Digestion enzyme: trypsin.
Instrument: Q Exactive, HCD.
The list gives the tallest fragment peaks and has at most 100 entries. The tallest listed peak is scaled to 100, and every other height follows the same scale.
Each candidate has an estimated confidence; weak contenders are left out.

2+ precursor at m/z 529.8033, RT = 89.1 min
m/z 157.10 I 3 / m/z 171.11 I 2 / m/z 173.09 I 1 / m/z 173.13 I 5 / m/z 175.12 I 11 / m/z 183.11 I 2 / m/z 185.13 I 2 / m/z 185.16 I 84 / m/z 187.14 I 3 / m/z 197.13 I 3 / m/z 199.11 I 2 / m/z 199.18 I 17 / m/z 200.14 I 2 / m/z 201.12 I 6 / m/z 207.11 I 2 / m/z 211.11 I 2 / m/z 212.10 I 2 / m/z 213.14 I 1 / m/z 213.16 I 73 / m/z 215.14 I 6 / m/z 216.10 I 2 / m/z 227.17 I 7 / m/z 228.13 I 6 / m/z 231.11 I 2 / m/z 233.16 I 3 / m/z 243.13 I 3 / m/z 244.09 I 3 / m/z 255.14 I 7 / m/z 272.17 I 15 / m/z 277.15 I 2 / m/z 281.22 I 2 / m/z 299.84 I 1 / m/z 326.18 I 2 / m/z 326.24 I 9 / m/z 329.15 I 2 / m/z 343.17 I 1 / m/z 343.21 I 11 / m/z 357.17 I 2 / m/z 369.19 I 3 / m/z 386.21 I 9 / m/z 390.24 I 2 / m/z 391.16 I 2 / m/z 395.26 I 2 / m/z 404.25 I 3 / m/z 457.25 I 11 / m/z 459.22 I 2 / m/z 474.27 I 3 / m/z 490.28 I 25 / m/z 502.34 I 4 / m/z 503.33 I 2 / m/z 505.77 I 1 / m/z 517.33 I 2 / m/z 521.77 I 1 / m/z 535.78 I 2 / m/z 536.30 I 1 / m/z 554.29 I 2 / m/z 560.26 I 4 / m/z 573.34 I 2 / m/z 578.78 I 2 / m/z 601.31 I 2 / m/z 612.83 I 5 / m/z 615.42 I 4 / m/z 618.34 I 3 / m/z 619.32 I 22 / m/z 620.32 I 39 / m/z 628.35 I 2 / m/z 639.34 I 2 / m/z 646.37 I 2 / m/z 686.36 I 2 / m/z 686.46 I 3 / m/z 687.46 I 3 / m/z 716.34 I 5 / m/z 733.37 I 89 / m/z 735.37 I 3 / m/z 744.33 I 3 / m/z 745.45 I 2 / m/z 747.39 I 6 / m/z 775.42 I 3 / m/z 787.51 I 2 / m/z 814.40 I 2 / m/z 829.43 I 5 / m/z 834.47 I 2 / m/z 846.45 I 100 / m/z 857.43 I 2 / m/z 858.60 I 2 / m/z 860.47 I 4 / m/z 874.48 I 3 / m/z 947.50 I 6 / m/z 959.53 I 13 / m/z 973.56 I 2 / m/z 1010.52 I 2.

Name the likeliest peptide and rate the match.
1. VLINEFAPR: 0.99

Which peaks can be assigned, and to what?
- 175.12: y1
- 185.16: a2
- 199.18: int(LI-CO)
- 213.16: b2
- 216.10: int(NE-CO)
- 227.17: int(LI)
- 244.09: int(NE)
- 255.14: y2-NH3
- 272.17: y2
- 326.18: y3-NH3
- 326.24: b3
- 343.21: y3
- 357.17: int(INE)
- 391.16: int(NEF)
- 490.28: y4
- 601.31: y5-H2O
- 619.32: y5
- 716.34: y6-NH3
- 733.37: y6
- 829.43: y7-NH3
- 846.45: y7
- 959.53: y8
Probably mixed in: VGAATTLVVEEIKEK [z=3] - b2 157.10, b3 228.13, y3 404.25, y4 517.33, y7 874.48, y8 973.56